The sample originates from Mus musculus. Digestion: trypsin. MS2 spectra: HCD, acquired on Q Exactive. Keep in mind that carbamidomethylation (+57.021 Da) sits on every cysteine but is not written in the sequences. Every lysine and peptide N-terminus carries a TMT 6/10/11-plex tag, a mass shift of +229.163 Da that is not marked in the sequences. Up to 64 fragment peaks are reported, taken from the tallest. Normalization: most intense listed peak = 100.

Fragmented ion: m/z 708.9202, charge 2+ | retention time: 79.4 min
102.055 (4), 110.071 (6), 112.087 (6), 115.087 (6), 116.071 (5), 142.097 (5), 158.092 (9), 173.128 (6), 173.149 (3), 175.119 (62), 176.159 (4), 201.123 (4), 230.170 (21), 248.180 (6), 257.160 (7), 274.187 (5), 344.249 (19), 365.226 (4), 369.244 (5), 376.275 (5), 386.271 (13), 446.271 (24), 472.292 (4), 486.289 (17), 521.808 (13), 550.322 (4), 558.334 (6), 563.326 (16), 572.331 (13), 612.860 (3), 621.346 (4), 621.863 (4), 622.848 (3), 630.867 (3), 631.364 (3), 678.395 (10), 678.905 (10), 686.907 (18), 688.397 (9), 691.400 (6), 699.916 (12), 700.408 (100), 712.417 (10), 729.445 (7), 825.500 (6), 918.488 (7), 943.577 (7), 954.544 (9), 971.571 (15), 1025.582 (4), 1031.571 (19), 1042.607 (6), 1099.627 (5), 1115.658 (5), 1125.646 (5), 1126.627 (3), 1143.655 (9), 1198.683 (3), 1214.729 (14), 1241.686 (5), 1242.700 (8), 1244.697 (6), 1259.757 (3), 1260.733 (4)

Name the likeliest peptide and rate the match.
RLTELEATVR (prob. 99%)

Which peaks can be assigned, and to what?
{"immonium E": 102.06, "immonium R-NH3": 112.09, "y1-NH3": 158.09, "internal TV-CO": 173.13, "y1": 175.12, "internal TV": 201.12, "cleaved tag": 230.17, "y2-NH3": 257.16, "y2": 274.19, "b1": 386.27, "y4": 446.27, "b6²⁺": 486.29, "b7²⁺": 521.81, "b8-H2O²⁺": 563.33, "b8²⁺": 572.33, "b9-H2O²⁺": 612.86, "b9²⁺": 621.86, "y6": 688.40, "p-H2O²⁺": 699.92, "p-NH3²⁺": 700.41, "b4-NH3": 712.42, "b4": 729.45, "b5-NH3": 825.50, "y8": 918.49, "a6": 943.58, "b6-NH3": 954.54, "b6": 971.57, "b7-NH3": 1025.58, "y9": 1031.57, "b7": 1042.61, "a8": 1115.66, "b8-H2O": 1125.65, "b8-NH3": 1126.63, "b8": 1143.66}

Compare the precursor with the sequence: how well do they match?
Error in ppm: -2.9 (calculated m/z 708.9222).

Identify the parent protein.
Dynactin subunit 2 (Dctn2, Q99KJ8), residues 231 to 240.